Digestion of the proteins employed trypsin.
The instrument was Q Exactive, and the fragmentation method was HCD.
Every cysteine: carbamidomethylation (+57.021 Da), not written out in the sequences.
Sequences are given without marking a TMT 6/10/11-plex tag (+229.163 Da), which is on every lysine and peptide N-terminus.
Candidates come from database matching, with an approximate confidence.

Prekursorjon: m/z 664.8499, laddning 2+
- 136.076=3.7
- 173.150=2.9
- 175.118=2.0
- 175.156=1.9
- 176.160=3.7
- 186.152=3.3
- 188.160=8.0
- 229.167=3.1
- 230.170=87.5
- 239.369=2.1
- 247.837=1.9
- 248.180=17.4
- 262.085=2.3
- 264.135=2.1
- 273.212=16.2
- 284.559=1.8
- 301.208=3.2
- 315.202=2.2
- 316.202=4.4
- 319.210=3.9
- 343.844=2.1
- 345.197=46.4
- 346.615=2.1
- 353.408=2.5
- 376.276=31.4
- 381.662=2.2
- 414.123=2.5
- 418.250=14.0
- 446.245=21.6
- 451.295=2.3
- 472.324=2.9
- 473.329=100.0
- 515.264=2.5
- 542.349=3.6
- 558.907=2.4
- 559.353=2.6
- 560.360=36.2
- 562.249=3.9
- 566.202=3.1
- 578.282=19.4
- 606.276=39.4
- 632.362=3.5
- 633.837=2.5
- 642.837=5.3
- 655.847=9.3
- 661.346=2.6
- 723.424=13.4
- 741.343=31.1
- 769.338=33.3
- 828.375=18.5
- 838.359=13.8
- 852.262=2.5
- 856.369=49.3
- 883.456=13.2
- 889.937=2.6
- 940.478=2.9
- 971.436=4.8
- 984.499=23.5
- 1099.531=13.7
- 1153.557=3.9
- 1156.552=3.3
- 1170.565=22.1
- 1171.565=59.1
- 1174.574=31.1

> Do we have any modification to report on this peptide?
No, there is none to report.

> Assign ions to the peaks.
imm Y (136.076); whole tag (230.170); int TC (262.085); b1 (345.197); y1 (376.276); a2 (418.250); b2 (446.245); y2 (473.329); y3-H2O (542.349); y3 (560.360); a3 (578.282); b3 (606.276); precursor-H2O^2 (655.847); y4 (723.424); a4 (741.343); b4 (769.338); a5 (828.375); b5-H2O (838.359); b5 (856.369); y5 (883.456); y6 (984.499)

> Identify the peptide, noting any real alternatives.
DTCYSPK (almost certain)

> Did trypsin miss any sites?
None.